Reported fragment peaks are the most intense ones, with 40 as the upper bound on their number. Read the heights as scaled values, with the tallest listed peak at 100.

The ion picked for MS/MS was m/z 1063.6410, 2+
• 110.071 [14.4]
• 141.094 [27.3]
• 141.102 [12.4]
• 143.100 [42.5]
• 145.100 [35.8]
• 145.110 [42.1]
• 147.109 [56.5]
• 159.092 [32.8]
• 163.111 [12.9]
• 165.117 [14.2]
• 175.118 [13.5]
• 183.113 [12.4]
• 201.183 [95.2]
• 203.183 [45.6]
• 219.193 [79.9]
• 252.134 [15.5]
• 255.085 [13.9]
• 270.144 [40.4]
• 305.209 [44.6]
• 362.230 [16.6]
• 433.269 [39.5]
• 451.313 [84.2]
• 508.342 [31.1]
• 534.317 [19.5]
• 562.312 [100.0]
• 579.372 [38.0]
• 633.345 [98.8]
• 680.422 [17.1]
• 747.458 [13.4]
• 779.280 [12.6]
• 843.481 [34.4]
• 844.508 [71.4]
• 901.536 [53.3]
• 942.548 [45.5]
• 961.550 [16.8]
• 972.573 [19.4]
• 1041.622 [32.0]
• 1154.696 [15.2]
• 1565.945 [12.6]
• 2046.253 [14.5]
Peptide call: (+304.21)-GAEAPLVVIAGPPAAGK(+304.21)
Confidence in the match: almost certain
Not ruled out: none close
Formula: C83[13C]14H164N24[15N]2O26
Calculated monoisotopic mass: 2125.2720 Da
Precursor mass error: -2.2 ppm
Bonds covered: 14 of 16
Termini: one end was not made by the enzyme
Fragment ions:
m/z 451.313: y1
m/z 508.342: y2
m/z 579.372: y3
m/z 747.458: y5
m/z 844.508: y6
m/z 901.536: y7
m/z 972.573: y8
m/z 362.230: b1
m/z 433.269: b2
m/z 562.312: b3
m/z 633.345: b4
m/z 843.481: b6
m/z 942.548: b7
m/z 1041.622: b8
m/z 1154.696: b9
m/z 534.317: a3
m/z 252.134: internal GPP
m/z 305.209: whole tag

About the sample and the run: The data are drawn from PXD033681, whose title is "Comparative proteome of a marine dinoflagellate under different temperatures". Sampled organism(s): Prorocentrum donghaiense. Conditions of this sample: material: cells; medium: K medium in filtered seawater (30 psu); itraq mix: 19, 22, 25 and 28 °C, two biological replicates each. Proteins were digested with trypsin. Fragmentation by HCD; spectra measured on Q Exactive.